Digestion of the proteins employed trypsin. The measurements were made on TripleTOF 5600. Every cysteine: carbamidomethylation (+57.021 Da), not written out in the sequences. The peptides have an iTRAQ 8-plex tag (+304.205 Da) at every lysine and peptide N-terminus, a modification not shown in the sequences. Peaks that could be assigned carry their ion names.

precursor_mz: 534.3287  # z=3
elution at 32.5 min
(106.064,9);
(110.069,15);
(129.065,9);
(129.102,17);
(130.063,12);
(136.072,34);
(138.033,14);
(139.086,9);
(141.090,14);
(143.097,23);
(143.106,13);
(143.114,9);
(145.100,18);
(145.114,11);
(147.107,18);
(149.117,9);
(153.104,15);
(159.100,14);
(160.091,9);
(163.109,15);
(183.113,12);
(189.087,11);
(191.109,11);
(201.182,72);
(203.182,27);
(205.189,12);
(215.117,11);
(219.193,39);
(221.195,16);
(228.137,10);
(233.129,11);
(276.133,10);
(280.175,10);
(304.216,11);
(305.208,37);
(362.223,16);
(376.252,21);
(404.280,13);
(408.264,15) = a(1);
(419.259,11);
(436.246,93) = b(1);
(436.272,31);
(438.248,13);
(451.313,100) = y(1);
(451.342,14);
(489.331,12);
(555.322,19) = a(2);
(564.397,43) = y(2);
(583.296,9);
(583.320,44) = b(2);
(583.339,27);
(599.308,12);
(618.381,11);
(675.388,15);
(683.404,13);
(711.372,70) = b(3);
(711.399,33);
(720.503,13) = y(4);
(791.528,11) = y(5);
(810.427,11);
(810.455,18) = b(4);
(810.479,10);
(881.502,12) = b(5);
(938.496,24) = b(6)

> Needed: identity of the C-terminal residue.
Residue: lysine (K).

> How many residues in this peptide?
The peptide has 9 residues.

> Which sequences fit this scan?
MFQVAGVLK
Confidence: 99%
Next best: none close

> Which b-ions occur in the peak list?
b1, b2, b3, b4, b5 and b6.

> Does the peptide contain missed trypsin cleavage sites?
Zero.

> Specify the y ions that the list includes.
y1, y2, y4 and y5.